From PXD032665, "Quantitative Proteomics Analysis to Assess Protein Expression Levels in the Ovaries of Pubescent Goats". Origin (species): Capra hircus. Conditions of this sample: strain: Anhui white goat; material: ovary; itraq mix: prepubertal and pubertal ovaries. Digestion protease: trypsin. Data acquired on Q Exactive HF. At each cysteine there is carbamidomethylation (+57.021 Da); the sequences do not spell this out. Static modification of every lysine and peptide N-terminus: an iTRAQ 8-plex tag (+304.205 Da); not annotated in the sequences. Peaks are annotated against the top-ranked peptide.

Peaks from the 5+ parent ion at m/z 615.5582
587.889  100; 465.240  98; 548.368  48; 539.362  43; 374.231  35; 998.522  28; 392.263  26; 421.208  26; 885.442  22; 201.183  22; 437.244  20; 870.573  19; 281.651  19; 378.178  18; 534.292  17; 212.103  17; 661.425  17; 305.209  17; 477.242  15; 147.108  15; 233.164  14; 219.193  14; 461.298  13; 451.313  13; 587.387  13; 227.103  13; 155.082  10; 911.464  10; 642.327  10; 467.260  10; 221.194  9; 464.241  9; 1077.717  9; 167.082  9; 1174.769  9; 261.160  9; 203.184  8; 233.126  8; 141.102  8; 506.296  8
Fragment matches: [(451.31, "y1+ +K"), (548.37, "y2+ +P"), (1077.72, "y4+ +PK"), (539.36, "y4++"), (1174.77, "y5+ +P"), (587.89, "y5++"), (392.26, "y5+++"), (661.43, "y6++ +F"), (465.24, "b1+ +C"), (885.44, "b5+"), (998.52, "b6+ +L"), (437.24, "a1+"), (155.08, "internal PG"), (212.10, "internal PGG"), (227.10, "internal PE"), (233.16, "internal FI-CO"), (261.16, "internal FI"), (421.21, "internal PPPE"), (534.29, "internal PPPEL"), (305.21, "whole tag")]
Likeliest peptide: CPPPELPGGPSVFIFPPKPK (highly likely)
Mods: only the fixed ones
Chemical formula: C125[13C]21H229N32[15N]3O34S
Precursor error: -1.8 ppm
Matched intensity: 67%
Observed mass: 3072.755 Da
Order taken from the database: P2-E5, P7-I14, P17-K18